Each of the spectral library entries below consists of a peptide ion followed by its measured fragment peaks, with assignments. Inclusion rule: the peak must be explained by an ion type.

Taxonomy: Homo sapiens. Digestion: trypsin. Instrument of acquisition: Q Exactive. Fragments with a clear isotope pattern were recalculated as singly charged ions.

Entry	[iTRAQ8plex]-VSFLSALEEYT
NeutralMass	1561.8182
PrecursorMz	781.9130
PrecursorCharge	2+
102.056: 160 [y1-H2O];
136.076: 1000 [Y immonium];
157.134: 73 [int(AL-CO)];
159.077: 63 [int(SA)];
185.129: 61 [int(AL)];
215.140: 53 [int(LE-CO)];
241.082: 58 [int(EE-H2O)];
243.135: 135 [int(LE)];
259.092: 178 [int(EE)];
265.118: 213 [y2-H2O];
283.127: 230 [y2];
305.210: 293 [intact tag];
372.176: 50 [int(LEE)];
376.288: 54 [a1];
404.280: 544 [b1];
473.306: 67 [b2-H2O];
491.316: 115 [b2];
620.372: 123 [b3-H2O];
638.380: 274 [b3];
723.466: 47 [a4];
751.465: 384 [b4];
820.489: 575 [b5-H2O];
838.497: 353 [b5];
891.526: 725 [b6-H2O];
909.536: 686 [b6];
1022.623: 307 [b7];
1151.666: 269 [b8];
1280.703: 305 [b9]
$$$$
Confidence: almost certain

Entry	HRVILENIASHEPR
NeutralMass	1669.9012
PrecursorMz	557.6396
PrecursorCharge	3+
102.056: 67 [E immonium];
110.072: 345 [H immonium];
112.088: 33 [R-NH3 immonium];
158.093: 22 [y1-NH3];
175.119: 116 [y1];
225.099: 36 [int(SH)];
255.145: 36 [y2-NH3];
267.109: 28 [int(HE)];
272.172: 430 [y2];
277.142: 34 [b2-NH3];
294.169: 38 [b2];
354.141: 44 [int(SHE)];
357.178: 19 [int(LEN)];
393.236: 31 [b3];
401.215: 54 [y3];
425.179: 38 [int(ASHE)];
489.291: 23 [b4-NH3];
506.322: 184 [b4];
538.273: 212 [y4];
591.409: 58 [a5];
619.405: 159 [b5];
625.305: 433 [y5];
678.328: 41 [y6-H2O];
696.342: 502 [y6];
720.452: 51 [a6];
731.416: 26 [b6-NH3];
748.449: 380 [b6];
809.432: 63 [y7];
834.494: 56 [a7];
845.467: 95 [b7-NH3];
862.490: 1000 [b7];
923.467: 51 [y8];
947.583: 55 [a8];
975.573: 88 [b8];
1133.632: 30 [b10]
$$$$
Confidence: almost certain